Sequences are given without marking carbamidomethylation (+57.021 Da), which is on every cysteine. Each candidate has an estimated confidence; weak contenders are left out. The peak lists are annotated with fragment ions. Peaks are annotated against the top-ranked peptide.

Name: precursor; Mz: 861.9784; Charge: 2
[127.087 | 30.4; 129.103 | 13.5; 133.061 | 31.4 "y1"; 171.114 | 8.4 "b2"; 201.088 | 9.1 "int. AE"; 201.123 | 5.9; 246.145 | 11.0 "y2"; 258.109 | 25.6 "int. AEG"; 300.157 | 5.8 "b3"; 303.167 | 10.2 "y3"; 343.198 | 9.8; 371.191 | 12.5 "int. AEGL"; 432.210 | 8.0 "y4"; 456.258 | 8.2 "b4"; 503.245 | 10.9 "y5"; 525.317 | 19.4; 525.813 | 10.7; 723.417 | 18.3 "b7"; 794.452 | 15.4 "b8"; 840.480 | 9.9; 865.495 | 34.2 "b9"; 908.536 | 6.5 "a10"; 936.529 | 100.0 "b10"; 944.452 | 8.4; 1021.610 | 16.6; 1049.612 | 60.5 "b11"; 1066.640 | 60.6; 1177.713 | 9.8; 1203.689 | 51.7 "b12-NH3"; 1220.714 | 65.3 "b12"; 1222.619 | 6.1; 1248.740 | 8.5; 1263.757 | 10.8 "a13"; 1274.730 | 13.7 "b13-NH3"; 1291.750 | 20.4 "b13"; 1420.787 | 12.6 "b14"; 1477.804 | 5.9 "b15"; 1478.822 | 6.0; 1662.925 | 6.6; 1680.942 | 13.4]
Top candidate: VAERPAVAAALK[+43.0058]AEGLN (confidence 90%)
PTMs: carbamylation on K12 | Chemical formula: C74H127N23O24 | Calculated mass: 1721.9424 Da | Precursor mass error: -0.1 ppm | Explained intensity: 70% | Bonds covered: 13 of 16

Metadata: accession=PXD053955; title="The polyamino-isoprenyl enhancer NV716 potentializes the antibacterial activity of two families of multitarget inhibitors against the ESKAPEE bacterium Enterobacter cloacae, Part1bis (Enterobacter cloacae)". The sample was sourced from Enterobacter cloacae. Experimental condition: strain: ATCC 23355; material: cell lysate; extract: streptavidin enrichment of click-labelled proteins. Enzyme used for proteolysis: trypsin. Mass spectrometer used: Q Exactive Plus. Fragments with a clear isotope pattern were recalculated as singly charged ions.